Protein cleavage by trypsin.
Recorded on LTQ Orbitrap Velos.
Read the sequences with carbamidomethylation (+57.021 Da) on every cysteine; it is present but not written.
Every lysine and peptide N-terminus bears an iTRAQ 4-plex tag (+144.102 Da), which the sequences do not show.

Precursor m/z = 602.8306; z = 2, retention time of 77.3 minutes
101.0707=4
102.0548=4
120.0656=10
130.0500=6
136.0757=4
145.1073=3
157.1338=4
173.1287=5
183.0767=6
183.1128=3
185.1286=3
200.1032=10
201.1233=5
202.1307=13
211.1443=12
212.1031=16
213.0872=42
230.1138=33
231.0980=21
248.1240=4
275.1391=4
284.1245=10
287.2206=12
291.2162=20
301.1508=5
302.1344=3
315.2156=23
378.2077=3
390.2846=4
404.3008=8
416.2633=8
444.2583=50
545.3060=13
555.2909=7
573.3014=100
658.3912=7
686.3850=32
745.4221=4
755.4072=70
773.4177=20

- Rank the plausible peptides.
  GLEELSLAQT
Confidence: very high

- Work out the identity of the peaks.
  101.0707  Q immonium
102.0548  y1-H2O
120.0656  y1
157.1338  internal LA-CO
173.1287  internal LS-CO
183.1128  internal LS-H2O
185.1286  internal LA
200.1032  internal AQ
201.1233  internal LS
202.1307  b1
230.1138  y2-H2O
231.0980  y2-NH3
248.1240  y2
287.2206  a2
301.1508  y3-H2O
302.1344  y3-NH3
315.2156  b2
416.2633  a3
444.2583  b3
545.3060  a4
555.2909  b4-H2O
573.3014  b4
658.3912  a5
686.3850  b5
745.4221  a6
755.4072  b6-H2O
773.4177  b6

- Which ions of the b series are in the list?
  b1, b2, b3, b4, b5 and b6.

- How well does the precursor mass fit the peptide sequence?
  The calculated m/z comes out at 602.8307, for an error of -0.2 ppm.